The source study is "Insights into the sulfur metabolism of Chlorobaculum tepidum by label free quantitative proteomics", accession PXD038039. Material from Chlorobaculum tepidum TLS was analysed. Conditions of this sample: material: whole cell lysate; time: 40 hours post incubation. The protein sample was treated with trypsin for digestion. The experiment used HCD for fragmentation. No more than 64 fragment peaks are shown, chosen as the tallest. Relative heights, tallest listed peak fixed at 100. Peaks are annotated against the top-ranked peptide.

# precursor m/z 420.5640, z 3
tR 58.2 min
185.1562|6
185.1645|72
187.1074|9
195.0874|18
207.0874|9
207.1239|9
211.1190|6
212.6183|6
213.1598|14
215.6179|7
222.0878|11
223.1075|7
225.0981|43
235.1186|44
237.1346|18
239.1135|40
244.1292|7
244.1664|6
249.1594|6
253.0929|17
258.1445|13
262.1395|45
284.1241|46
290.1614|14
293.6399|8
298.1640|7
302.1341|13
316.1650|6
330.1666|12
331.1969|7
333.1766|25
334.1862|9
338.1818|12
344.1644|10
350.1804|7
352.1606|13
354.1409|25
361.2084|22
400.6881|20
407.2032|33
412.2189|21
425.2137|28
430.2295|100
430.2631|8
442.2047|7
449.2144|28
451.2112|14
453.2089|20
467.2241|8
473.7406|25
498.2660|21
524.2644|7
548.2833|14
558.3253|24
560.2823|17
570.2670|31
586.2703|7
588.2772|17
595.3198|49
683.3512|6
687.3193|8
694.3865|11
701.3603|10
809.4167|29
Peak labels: {"a2+": 185.1645, "b2+": 213.1598, "y2-H2O+": 244.1292, "y2+": 262.1395, "y5++": 298.1640, "y8+++": 316.1650, "int VPH": 334.1862, "int HDV": 352.1606, "int THD": 354.1409, "y3+": 361.2084, "int HDVP": 449.2144, "int VTHD": 453.2089, "y8++": 473.7406, "y4+": 498.2660, "y9++": 524.2644, "b5-H2O+": 548.2833, "y5+": 595.3198, "y6+": 694.3865, "y7+": 809.4167}
Possible peptides:
* LVTHDVPHVDK, 0.99
PTMs: none; Theoretical neutral mass: 1258.6670 Da; Matched intensity: 35%; Organism: Chlorobaculum tepidum; Measured neutral mass: 1258.670 Da; Stretches of unproven order: L1-V2, D10-K11
Probable co-eluting peptide: HSLSYIKPGEK, charge 3, m/z 420.23; its peaks: b2+ 225.0981, y3+ 333.1766, b3+ 338.1818, b4+ 425.2137, y4+ 430.2295, y5+ 558.3253, b5+ 588.2772, b6+ 701.3603